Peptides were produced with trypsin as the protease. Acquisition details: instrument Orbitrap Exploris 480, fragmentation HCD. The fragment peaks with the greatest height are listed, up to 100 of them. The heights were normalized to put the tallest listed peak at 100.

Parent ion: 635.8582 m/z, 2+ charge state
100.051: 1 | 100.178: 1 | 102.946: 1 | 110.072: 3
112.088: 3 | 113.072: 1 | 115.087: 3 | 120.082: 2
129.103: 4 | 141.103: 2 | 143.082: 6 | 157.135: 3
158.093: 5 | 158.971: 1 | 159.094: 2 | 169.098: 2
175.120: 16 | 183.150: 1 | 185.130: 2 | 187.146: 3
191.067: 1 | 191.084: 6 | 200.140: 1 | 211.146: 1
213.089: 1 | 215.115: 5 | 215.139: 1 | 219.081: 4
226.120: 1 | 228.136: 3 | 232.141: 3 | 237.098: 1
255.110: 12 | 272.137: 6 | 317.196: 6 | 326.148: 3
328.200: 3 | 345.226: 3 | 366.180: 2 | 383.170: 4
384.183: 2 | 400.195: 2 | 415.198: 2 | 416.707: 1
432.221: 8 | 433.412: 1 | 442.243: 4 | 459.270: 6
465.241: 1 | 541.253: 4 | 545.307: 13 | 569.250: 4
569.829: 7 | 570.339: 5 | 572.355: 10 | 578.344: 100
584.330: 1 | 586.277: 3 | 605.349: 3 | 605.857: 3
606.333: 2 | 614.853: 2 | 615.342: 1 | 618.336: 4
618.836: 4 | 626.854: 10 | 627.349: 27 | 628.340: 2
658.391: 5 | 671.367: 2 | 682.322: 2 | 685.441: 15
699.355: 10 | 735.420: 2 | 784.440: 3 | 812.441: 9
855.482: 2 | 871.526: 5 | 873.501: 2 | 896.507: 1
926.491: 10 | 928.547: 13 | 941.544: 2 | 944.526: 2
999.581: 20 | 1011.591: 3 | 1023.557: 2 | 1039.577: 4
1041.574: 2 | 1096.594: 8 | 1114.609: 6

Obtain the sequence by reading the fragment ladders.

The precursor ion at m/z 635.8582 carries charge 2+, so its neutral mass is 1269.702 Da.

y series | from C-terminus | start H2O + H+ (19.018):
y1 175.120: +156.102 = R
y2 232.141: +57.021 = G
y3 345.226: +113.085 = L/I
y4 459.270: +114.044 = N
y5 572.355: +113.085 = L/I
y6 685.441: +113.086 = L/I
y7 871.526: +186.085 = W
y8 928.547: +57.021 = G
y9 999.581: +71.034 = A
Remaining mass between the last y ion and MH+: 271.13 = possibly D + R

b series, N-terminal residue first, counted from a proton (1.007):
b2 272.137: +271.130 = possibly D + R
b(n) 400.195: +128.058 = possibly Q, or A + G
b(n) 586.277: +186.082 = W
b(n) 699.355: +113.078 = L/I
b(n) 812.441: +113.086 = L/I
b(n) 926.491: +114.050 = N
b(n) 1039.577: +113.086 = L/I
b(n) 1096.594: +57.017 = G
Interval from the last b ion to the full peptide (MH+ less H2O): 156.10 = R

These singly charged ions give only part of the sequence: (271.130 Da)AGWLLNLGR. I and L are not distinguished.

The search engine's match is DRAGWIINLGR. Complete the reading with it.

Gap 271.130 -> DR (271.128)
Its calculated mass is 1269.694 Da, and the precursor gives 1269.702.

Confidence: 99%
Annotation: 112.09: imm(R-NH3) | 158.09: y1-NH3+ | 159.09: imm(W) | 175.12: y1+ | 200.14: internal-IN-CO | 215.12: y2-NH3+ | 228.14: internal-IN | 232.14: y2+ | 255.11: b2-NH3+ | 272.14: b2+ | 326.15: b3-NH3+ | 328.20: y3-NH3+ | 345.23: y3+ | 383.17: b4-NH3+ | 400.20: b4+ | 442.24: y4-NH3+ | 459.27: y4+ | 569.25: b5-NH3+ | 569.83: y10-NH3++ | 572.36: y5+ | 578.34: y10++ | 586.28: b5+ | 626.85: precursor-H2O++ | 627.35: precursor-NH3++ | 671.37: a6+ | 685.44: y6+ | 699.36: b6+ | 812.44: b7+ | 871.53: y7+ | 926.49: b8+ | 928.55: y8+ | 999.58: y9+ | 1039.58: b9+ | 1096.59: b10+
Probable second peptide in the scan: SMLTVHIDGKTTTIPAGGTILDAAR, charge 4, m/z 635.60; its peaks: 219.08: b2+ | 317.20: y3+ | 432.22: y4+ | 545.31: y5+ | 658.39: y6+ | 944.53: y10+ | 1041.57: y11+